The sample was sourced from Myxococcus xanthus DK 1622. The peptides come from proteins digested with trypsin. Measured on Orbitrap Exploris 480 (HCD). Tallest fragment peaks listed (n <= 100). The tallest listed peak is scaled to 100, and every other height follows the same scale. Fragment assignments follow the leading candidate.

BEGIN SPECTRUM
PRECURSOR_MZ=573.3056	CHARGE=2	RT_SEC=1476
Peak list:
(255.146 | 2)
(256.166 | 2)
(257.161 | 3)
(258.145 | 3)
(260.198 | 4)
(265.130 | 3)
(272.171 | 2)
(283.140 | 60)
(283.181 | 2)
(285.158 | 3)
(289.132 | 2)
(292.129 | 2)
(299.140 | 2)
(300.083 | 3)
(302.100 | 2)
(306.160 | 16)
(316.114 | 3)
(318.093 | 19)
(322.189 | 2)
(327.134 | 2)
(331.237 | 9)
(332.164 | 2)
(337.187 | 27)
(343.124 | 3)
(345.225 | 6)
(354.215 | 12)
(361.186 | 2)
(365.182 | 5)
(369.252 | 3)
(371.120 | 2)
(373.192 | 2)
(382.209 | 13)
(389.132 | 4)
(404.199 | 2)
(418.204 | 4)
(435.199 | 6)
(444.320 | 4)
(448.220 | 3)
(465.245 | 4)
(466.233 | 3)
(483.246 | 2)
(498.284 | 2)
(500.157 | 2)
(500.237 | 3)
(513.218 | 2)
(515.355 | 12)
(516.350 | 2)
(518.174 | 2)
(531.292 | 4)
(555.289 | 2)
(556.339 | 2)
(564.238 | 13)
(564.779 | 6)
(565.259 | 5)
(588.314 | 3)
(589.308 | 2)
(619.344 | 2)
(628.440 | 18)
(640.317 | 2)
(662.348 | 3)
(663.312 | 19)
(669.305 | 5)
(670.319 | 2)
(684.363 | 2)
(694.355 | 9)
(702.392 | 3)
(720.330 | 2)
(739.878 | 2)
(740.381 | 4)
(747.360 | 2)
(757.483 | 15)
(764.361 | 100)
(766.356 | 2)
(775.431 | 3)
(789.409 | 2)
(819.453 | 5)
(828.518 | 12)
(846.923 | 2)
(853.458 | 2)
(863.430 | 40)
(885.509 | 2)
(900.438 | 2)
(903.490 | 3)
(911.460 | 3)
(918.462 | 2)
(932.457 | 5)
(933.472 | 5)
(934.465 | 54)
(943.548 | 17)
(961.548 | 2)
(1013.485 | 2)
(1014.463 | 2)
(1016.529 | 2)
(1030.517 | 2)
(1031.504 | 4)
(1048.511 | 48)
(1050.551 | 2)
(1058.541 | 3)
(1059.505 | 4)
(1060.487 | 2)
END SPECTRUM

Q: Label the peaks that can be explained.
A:
y(2)	260.198
y(3)	331.237
y(4)	444.320
y(5)	515.355
y(6)	628.440
y(7)	757.483
y(8)	828.518
y(9)	943.548
b(3)	318.093
b(4)	389.132
b(5)	518.174
b(3)-H2O	300.083
b(4)-H2O	371.120
b(5)-H2O	500.157

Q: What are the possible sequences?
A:
* SDDAEIAIALK - 99%

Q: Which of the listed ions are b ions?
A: b3, b4 and b5.

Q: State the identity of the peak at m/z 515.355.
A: m/z 515.355 is labelled y(5), which refers to the last 5 residues (AIALK), charge 1+.

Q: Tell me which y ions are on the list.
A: y2, y3, y4, y5, y6, y7, y8 and y9.